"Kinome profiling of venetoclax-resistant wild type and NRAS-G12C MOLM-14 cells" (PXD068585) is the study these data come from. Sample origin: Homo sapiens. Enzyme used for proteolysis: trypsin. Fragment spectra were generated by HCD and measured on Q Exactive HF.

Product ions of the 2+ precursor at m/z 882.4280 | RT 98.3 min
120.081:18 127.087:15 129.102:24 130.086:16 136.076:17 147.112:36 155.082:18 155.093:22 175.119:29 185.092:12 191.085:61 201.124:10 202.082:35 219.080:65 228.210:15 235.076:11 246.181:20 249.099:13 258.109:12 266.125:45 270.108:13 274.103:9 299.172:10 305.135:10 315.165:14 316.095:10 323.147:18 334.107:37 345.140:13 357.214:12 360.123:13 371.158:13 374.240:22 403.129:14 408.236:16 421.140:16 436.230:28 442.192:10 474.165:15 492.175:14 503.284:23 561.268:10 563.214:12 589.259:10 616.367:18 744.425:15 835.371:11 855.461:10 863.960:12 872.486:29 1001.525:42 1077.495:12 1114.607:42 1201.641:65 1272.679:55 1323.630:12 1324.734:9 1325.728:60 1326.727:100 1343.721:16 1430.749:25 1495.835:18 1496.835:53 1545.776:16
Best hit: M[Oxidation]ADSAASLEQQLEQVK, high
Modified residues: oxidation on M1; Elemental formula: C72H122N20O29S; Explained intensity: 55%; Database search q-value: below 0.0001; Neutral mass: 1762.841 Da; Order not shown by the fragments: M1-A2
Peak identities: y1 147.112, y2 246.181, y3 374.240, y4 503.284, y5 616.367, y6 744.425, y7 872.486, y8 1001.525, y9 1114.607, y10 1201.641, y11 1272.679, y12 1343.721, y13 1430.749, y14 1545.776, b2 219.080, b3 334.107, b4 421.140, b5 492.175, b6 563.214, y1-H2O 129.102, y1-NH3 130.086, y3-NH3 357.214, y7-NH3 855.461, b2-CH4SO 155.082, b3-CH4SO 270.108, b3-H2O 316.095, b4-H2O 403.129, b5-H2O 474.165, a2 191.085, int(SL) 201.124, int(EQ) 258.109, int(ADS) 274.103, int(ADSA) 345.140